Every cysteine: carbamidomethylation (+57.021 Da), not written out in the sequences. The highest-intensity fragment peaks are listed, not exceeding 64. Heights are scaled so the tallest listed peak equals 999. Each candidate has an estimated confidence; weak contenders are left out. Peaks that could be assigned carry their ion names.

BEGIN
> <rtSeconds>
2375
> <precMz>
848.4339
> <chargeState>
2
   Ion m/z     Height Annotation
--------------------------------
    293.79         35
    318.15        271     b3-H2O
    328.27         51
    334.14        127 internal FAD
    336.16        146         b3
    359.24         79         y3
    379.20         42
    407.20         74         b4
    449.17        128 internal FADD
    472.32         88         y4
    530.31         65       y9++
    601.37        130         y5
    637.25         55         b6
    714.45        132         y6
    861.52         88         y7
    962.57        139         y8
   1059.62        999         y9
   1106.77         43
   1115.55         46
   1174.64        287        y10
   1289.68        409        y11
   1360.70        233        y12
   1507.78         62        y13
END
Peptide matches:
  TSFADDPTFLELLAR (confident)
Mods: none | Calculated mass: 1694.8516 Da | Matched intensity: 94% | Bonds covered: 11 of 14 | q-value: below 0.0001 | Species: Myxococcus xanthus

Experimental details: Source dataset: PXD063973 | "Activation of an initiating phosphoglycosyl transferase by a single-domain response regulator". The sample under study is from Myxococcus xanthus DK 1622. The study asks how the phosphorylated single-domain response regulator EpsW activates exopolysaccharide biosynthesis in Myxococcus xanthus. It compares whole-cell proteomes of an epsW deletion mutant and wild type, and uses MiniTurbo proximity labelling (mTurbo-EpsW versus an sfGFP-mTurbo control) in wild type, difE and difD difG mutant backgrounds to find EpsW interaction partners. Proteins were digested with trypsin. Setup: Orbitrap Exploris 480, HCD.